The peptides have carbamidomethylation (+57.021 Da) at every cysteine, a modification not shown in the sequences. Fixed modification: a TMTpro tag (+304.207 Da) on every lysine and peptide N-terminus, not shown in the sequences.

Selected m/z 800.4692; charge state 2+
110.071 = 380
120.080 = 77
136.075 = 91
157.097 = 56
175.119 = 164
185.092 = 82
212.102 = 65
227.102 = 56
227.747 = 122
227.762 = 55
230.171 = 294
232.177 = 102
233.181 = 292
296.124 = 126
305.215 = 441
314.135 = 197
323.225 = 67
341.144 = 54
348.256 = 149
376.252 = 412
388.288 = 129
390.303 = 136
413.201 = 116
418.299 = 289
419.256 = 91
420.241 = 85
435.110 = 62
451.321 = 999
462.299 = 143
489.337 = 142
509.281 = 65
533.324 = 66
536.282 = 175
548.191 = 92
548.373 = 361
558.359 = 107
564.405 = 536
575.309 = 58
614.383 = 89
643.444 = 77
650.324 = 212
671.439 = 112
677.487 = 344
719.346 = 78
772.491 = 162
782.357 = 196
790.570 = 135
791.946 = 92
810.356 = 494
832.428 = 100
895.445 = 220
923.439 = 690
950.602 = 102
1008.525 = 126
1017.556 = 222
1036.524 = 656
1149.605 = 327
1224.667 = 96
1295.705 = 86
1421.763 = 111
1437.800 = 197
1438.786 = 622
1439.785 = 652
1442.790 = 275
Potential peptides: {"ACNCLLLK": "90%"}
Molecular formula: C57[13C]14H124N14[15N]4O18S2
Calculated mass: 1598.9134 Da
Precursor error: +6.6 ppm
Intensity explained: 48%
Bond coverage: 7 of 7
Order taken from the database: none
Marked peaks: intact tag = 305.215 | a1 = 348.256 | b1 = 376.252 | internal CNC = 435.110 | y1 = 451.321 | b2 = 536.282 | y2 = 564.405 | b3 = 650.324 | y3 = 677.487 | a4 = 782.357 | y4 = 790.570 | prec-NH3++ = 791.946 | b4 = 810.356 | a5 = 895.445 | b5 = 923.439 | y5 = 950.602 | a6 = 1008.525 | b6 = 1036.524 | b7 = 1149.605 | y7 = 1224.667

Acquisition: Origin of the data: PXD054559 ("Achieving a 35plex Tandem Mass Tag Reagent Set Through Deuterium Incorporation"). Taxon: Homo sapiens. Experimental condition: material: cells. The proteins underwent trypsin digestion. The fragments were produced by HCD.